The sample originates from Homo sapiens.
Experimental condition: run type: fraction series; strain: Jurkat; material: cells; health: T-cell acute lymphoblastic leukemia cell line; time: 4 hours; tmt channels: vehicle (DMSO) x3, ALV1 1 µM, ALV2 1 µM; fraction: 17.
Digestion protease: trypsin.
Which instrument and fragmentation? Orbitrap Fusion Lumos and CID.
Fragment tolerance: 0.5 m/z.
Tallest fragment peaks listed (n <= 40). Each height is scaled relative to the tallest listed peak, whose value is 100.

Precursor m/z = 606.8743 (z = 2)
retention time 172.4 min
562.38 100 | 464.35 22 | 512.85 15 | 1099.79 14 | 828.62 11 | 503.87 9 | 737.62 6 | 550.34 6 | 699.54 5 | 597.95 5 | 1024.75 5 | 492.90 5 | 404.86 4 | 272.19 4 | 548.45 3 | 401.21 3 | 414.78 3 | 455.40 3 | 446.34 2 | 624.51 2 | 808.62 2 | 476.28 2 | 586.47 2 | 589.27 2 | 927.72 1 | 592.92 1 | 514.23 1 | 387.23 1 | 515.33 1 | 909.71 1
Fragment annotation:
m/z 387.23: y(4)-H2O
m/z 597.95: prec-H2O(2+)
m/z 624.51: b(4)
m/z 737.62: b(5)
m/z 808.62: b(6)
m/z 909.71: b(7)
m/z 1024.75: b(8)
First choice: (tmt)-APILIATDVA [0.90]
PTMs: a TMT 6/10/11-plex tag on the N-terminus
Theoretical neutral mass: 1211.7328 Da
Explained intensity: 10%
Bond coverage: 5 of 9
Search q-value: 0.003
Order not fixed by the main ion series: A1-L4, V9-A10